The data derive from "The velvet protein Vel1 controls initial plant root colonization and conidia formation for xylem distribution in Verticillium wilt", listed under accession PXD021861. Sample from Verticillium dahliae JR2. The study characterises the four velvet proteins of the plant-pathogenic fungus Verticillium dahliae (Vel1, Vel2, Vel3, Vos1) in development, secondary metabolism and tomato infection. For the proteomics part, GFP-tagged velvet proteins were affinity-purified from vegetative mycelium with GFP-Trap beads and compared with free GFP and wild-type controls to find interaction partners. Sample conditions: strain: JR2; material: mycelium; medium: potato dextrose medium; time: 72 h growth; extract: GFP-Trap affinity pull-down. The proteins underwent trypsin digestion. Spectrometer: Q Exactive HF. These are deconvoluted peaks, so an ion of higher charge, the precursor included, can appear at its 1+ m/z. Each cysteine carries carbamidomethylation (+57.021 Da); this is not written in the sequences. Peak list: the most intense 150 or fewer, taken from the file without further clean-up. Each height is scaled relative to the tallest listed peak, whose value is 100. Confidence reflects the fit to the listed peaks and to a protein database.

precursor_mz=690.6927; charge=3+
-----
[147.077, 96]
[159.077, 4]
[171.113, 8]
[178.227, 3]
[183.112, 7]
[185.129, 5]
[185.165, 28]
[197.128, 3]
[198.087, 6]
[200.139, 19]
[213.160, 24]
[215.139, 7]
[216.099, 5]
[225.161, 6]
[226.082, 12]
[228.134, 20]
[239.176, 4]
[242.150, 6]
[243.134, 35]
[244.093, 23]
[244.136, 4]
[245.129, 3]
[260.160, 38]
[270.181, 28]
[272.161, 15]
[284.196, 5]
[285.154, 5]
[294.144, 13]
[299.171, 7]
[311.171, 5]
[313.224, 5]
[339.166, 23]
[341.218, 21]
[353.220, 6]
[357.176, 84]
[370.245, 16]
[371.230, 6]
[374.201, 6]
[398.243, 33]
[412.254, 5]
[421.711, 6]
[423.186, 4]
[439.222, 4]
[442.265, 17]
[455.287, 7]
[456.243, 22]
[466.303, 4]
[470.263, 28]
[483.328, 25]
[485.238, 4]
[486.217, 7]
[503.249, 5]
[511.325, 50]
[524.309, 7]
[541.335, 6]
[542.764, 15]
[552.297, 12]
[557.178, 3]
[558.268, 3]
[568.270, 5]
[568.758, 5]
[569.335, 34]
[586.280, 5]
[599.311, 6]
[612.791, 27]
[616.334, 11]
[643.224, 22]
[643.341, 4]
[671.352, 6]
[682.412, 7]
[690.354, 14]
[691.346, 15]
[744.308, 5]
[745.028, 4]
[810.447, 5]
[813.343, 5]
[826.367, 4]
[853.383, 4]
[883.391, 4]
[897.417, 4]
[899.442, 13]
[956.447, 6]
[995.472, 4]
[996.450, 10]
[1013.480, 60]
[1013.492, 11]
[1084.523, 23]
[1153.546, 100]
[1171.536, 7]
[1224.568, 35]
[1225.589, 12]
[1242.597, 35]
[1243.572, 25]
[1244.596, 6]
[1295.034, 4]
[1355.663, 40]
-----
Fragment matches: y1 (147.077), internal AS (159.077), b2 (171.113), internal AL (185.129), internal LV-CO (185.165), internal GAS-H2O (198.087), internal NL-CO (200.139), internal LV (213.160), internal GAS (216.099), internal EN-H2O (226.082), internal NL (228.134), y2-H2O (242.150), y2-NH3 (243.134), internal EN (244.093), y2-NH3 M+1 (244.136), y2 (260.160), b3 (270.181), internal SAL (272.161), internal ALV (284.196), internal GVAG (285.154), a4 (313.224), b4 (341.218), y3-NH3 (357.176), a5 (370.245), internal SALV (371.230), y3 (374.201), b5 (398.243), internal LVIE (455.287), internal VIEN (456.243), internal IENL (470.263), a6 (483.328), y4-H2O (485.238), y4-NH3 (486.217), y4 (503.249), b6 (511.325), y5-NH3 (599.311), y5 (616.334), b7 (671.352), b10 (899.442), b11 (956.447), b12-H2O (995.472), b12-NH3 (996.450), b12 (1013.480), b13 (1084.523), b14-H2O (1153.546), b14 (1171.536), b15-H2O (1224.568), b15 (1242.597), b16 (1355.663)
First choice: IGVAGICNGGGGASALVIENLQ - 99%
Mods: only the fixed ones | Formula: C87H148N26O30S | Mass error: -0.6 ppm | Precursor neutral mass: 2069.056 Da | Stretches of unproven order: I1-G2, N8-G10